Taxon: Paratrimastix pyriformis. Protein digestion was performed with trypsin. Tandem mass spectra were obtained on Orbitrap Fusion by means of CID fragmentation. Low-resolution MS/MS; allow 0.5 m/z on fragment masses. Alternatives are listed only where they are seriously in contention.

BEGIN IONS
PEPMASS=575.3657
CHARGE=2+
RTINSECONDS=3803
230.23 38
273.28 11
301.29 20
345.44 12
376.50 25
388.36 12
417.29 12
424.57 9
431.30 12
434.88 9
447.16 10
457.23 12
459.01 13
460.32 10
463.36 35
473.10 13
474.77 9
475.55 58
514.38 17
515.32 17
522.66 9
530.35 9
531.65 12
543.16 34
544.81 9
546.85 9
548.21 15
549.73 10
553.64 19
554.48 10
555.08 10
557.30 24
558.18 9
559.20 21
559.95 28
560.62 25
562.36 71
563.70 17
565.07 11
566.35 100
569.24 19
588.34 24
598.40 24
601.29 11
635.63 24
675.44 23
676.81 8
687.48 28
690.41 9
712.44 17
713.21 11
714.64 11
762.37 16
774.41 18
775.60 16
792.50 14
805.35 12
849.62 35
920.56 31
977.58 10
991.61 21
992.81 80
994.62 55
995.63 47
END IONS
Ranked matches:
#1 (+229.16)-ASSIVSK(+229.16): 0.99
Modified residues: a TMT 6/10/11-plex tag on the N-terminus and a TMT 6/10/11-plex tag on K7 | Elemental formula: C45[13C]8H94N10[15N]2O15 | Share of listed intensity explained: 36% | Cleavages seen: 6 of 6 | Protein: AAA+ ATPase domain-containing protein (PAPYR_7459, A0ABQ8UIB8)
Ions assigned: {"a1": 273.28, "b1": 301.29, "y1": 376.50, "b2": 388.36, "b3-18": 457.23, "y2": 463.36, "b3": 475.55, "y3": 562.36, "p-18(2+)": 566.35, "b4": 588.34, "y4": 675.44, "b5": 687.48, "y5": 762.37, "b6": 774.41, "y6": 849.62}